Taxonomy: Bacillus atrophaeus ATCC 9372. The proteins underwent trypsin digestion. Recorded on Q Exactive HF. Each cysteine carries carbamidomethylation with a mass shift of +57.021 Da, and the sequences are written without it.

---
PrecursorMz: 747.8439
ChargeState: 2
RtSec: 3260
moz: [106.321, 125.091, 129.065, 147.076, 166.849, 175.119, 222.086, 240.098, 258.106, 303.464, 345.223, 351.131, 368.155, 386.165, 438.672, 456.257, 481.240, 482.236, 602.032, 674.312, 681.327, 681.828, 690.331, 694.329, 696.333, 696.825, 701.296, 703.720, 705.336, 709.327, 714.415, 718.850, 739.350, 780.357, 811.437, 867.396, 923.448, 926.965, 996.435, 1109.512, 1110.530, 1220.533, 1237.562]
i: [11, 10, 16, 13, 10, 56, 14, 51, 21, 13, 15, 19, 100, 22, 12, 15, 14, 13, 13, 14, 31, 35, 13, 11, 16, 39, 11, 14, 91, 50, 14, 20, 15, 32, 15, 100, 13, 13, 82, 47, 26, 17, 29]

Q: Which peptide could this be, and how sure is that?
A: EQQLESAGNTFDR
Estimated confidence: near certain, 99%
Other possibilities: nothing close

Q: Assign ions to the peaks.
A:
internal AG: 129.065
y1: 175.119
b2-H2O: 240.098
b2: 258.106
b3-H2O: 368.155
b3: 386.165
b4-H2O: 481.240
y12-H2O++: 674.312
y6: 709.327
y7: 780.357
y8: 867.396
y9: 996.435
y10: 1109.512
y11-NH3: 1220.533
y11: 1237.562

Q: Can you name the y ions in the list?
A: y1, y6, y7, y8, y9, y10 and y11.

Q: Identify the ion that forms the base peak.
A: m/z 368.155 is assigned as b3-H2O, that is, the first 3 residues (EQQ), charge 1+ after loss of water.

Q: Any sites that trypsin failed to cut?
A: Missed cleavages: none.

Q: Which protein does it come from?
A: Enzyme involved in biofilm formation (BATR1942_13405, A0ABM5M0D0), residues 292 to 304.